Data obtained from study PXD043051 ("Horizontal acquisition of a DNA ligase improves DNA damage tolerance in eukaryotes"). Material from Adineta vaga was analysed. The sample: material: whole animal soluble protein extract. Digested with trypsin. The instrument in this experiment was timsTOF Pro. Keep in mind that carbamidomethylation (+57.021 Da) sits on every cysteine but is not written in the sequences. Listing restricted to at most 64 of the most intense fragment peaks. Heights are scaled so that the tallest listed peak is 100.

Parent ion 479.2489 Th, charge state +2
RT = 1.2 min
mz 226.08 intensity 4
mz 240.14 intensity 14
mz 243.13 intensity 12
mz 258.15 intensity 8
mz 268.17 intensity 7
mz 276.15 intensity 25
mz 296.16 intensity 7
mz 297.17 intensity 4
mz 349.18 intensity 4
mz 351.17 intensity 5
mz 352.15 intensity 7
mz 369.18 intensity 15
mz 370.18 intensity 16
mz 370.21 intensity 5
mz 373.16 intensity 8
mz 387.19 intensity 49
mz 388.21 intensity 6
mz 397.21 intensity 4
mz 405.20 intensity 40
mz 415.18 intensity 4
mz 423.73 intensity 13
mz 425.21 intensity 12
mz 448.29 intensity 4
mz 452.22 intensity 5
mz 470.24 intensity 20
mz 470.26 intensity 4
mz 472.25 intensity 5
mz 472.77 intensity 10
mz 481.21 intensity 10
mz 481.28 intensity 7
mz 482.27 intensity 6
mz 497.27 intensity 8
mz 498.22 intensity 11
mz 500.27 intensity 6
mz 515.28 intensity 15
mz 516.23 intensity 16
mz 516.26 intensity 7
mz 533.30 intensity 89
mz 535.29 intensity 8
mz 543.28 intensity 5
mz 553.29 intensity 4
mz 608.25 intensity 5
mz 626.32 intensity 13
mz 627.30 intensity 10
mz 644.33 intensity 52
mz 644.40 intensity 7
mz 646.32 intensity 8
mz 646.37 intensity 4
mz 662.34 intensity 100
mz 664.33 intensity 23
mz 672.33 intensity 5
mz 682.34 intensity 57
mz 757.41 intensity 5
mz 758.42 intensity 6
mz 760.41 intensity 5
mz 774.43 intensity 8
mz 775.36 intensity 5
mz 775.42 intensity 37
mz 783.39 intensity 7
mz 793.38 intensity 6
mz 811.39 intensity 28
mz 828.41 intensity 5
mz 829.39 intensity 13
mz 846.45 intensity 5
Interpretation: (pyro)-EALEKEEK (good, 90%)
PTMs: cyclisation to pyroglutamate on the N-terminus; Formula: C41H68N10O16; Theoretical neutral mass: 956.4815 Da; Error: +1.8 ppm; Matched intensity: 70%; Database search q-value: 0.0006
Peak identities:
276.15: y2
405.20: y3
533.30: y4
662.34: y5
775.42: y6
388.21: y6^2+
846.45: y7
423.73: y7^2+
296.16: b3
425.21: b4
553.29: b5
682.34: b6
811.39: b7
258.15: y2-18
387.19: y3-18
515.28: y4-18
516.26: y4-17
644.33: y5-18
757.41: y6-18
535.29: b5-18
664.33: b6-18
793.38: b7-18
268.17: a3
397.21: a4
783.39: a7
470.24: precursor-18^2+
243.13: LE internal
500.27: LEKE internal